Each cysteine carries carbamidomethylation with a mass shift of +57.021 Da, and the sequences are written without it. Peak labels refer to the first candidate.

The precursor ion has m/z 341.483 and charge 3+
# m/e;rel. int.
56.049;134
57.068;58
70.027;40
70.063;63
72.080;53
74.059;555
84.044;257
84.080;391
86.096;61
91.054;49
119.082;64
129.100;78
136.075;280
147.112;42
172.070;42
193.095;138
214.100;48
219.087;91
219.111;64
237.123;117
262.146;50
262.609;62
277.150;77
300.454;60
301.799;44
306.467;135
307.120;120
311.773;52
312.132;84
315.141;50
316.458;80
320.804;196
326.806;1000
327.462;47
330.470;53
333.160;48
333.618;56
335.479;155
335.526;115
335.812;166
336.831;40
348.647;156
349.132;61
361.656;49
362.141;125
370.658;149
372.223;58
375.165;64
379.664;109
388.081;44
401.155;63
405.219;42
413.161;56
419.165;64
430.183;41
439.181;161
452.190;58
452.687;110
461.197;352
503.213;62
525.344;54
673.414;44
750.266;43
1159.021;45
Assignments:
147.112: y1
74.059: y1++
214.100: y3++
315.141: y5++
379.664: y6++
461.197: y7++
370.658: y6-H2O++
452.190: y7-H2O++
452.687: y7-NH3++
237.123: a2
335.479: precursor-H2O+++
335.812: precursor-NH3+++
84.044: immonium E-H2O
84.080: immonium K-NH3
86.096: immonium L/I
136.075: immonium Y
Sequences that fit:
1. TYETTLEK with a calcium ion in place of two protons (+37.947 Da); the site is not settled: 90%
Precursor neutral mass: 1021.427 Da

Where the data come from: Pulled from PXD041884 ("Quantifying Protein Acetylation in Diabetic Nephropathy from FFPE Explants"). Source organism: Homo sapiens. FFPE curls deparaffinized with heptane, proteins extracted with Qproteome FFPE kit plus sonication, urea tryptic digestion, Sep-Pak cleanup, acetyl-Lys immunoprecipitation; reversed-phase LC on Agilent 6550 Q-TOF, positive mode, data-dependent CID MS/MS for library, MS-only for quantitation. The sample was digested using trypsin. Fragmentation was carried out by CID, with 6550 iFunnel Q-TOF LC/MS as the instrument.